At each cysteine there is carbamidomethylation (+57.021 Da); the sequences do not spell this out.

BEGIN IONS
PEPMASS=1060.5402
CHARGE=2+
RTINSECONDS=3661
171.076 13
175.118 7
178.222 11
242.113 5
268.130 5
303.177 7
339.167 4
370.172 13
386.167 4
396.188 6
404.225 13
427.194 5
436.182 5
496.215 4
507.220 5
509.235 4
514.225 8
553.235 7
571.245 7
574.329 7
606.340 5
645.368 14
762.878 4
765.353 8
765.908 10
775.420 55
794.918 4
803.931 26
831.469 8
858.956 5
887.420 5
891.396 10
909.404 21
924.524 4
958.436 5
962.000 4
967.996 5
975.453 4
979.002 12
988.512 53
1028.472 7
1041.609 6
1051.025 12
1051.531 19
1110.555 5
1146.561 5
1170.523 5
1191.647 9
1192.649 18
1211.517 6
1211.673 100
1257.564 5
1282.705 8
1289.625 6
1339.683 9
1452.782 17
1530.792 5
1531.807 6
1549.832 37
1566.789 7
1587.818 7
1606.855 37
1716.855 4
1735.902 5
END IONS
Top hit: no confident match
Neutral mass: 2119.066 Da

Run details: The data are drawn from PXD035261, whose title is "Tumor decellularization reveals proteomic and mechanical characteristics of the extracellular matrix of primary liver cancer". Sample: Homo sapiens. The enzyme used for digestion was trypsin. Spectra were recorded on Orbitrap Fusion Lumos using HCD fragmentation.